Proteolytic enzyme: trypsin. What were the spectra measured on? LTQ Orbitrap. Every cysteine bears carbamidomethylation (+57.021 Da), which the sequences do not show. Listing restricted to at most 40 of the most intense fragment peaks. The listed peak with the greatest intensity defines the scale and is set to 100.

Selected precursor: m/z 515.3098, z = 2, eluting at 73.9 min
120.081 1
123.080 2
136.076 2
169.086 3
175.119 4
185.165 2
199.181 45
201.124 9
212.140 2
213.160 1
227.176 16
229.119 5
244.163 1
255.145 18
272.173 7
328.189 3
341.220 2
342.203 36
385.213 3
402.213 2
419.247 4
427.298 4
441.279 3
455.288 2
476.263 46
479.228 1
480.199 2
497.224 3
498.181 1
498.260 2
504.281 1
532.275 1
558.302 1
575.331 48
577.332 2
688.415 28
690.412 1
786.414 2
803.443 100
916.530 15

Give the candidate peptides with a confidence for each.
LLDIVGFPR (prob. 99%)

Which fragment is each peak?
120.081: immonium F
175.119: y1
185.165: internal IV-CO
199.181: a2
201.124: internal LD-CO
213.160: internal IV
227.176: b2
229.119: internal LD
255.145: y2-NH3
272.173: y2
328.189: internal DIV
342.203: b3
402.213: y3-NH3
455.288: b4
476.263: y4
558.302: y5-NH3
575.331: y5
688.415: y6
786.414: y7-NH3
803.443: y7
916.530: y8

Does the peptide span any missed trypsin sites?
Zero missed sites.

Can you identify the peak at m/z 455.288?
Identity of m/z 455.288: b4 - the first 4 residues (LLDI), charge 1+.